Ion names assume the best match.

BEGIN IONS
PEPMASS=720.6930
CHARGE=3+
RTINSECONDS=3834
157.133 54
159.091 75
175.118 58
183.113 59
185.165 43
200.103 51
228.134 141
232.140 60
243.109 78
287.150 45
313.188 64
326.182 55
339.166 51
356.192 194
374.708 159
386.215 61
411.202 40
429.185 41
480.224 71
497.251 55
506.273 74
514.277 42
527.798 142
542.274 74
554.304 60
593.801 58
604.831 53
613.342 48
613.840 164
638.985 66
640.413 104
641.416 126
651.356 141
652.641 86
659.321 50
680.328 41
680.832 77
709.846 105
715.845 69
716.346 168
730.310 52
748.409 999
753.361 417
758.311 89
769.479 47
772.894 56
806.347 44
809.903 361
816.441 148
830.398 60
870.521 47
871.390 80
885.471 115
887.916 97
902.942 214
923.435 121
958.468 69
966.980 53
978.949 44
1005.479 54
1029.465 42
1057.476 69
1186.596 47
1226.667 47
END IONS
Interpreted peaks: {"y8": 748.41, "y15²⁺": 753.36, "y16²⁺": 809.90, "y17²⁺": 902.94, "b3": 356.19, "y8²⁺": 374.71, "y7": 651.36, "b2": 228.13, "y9": 885.47, "y14²⁺": 709.85, "NQ internal": 243.11, "imm W": 159.09, "b4": 542.27, "y4": 386.22, "y6": 554.30, "y2": 232.14, "y1": 175.12, "y12²⁺": 593.80, "y7²⁺": 326.18, "y18²⁺": 966.98, "b3-NH3": 339.17, "y13²⁺": 659.32, "y12": 1186.60, "a4": 514.28, "NQW internal": 429.19}
Rank 1: LNQWLSTMTEAHPPPAPGGR, 99%
Modifications: none | Elemental formula: C95H146N28O28S | Calculated mass: 2159.0582 Da | Error: -0.5 ppm | Backbone bonds with an ion: 14 of 19 | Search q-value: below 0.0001 | Observed mass: 2159.057 Da | Stretches of unproven order: L1-N2, T9-A11, P15-A16, P17-G18

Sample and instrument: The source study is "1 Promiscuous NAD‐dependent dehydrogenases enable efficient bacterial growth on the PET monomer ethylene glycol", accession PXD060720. Sample: Paracoccus denitrificans SD1. Cell pellets lysed in detergent with heat and sonication, reduced (TCEP), alkylated (iodoacetamide), SP3 cleanup and tryptic digest, C18 desalting; nanoLC C18 reversed-phase, Orbitrap, data-independent acquisition. Sample details: material: cells. The enzyme used for digestion was trypsin. Data were collected with HCD fragmentation on Orbitrap Exploris 480.